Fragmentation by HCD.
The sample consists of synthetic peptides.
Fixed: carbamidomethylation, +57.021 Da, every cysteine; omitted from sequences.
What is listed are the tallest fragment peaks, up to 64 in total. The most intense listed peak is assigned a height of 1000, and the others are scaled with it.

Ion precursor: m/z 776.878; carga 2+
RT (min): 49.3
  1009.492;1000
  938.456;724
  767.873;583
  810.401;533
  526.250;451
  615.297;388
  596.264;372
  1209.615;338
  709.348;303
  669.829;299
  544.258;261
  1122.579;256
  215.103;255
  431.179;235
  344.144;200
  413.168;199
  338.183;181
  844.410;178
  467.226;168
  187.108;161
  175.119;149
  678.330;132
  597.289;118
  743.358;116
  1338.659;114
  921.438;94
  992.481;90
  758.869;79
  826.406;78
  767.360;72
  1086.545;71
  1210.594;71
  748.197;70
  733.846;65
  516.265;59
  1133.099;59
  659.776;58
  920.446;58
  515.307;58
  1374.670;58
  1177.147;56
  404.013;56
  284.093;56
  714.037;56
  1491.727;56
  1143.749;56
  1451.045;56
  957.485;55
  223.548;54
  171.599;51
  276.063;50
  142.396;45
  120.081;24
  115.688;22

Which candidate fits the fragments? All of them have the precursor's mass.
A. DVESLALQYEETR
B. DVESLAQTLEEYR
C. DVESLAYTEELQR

Option B.

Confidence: almost certain, 99%
Labelled peaks: 175.12 = y1 | 338.18 = y2 | 467.23 = y3 | 596.26 = y4 | 709.35 = y5 | 810.40 = y6 | 938.46 = y7 | 1009.49 = y8 | 1122.58 = y9 | 1209.62 = y10 | 1338.66 = y11 | 669.83 = y11(2+) | 215.10 = b2 | 344.14 = b3 | 431.18 = b4 | 544.26 = b5 | 615.30 = b6 | 743.36 = b7 | 844.41 = b8 | 957.49 = b9 | 1086.55 = b10 | 920.45 = y7-H2O | 921.44 = y7-NH3 | 992.48 = y8-NH3 | 413.17 = b4-H2O | 526.25 = b5-H2O | 597.29 = b6-H2O | 826.41 = b8-H2O | 187.11 = a2 | 516.27 = a5 | 767.87 = precursor-H2O(2+)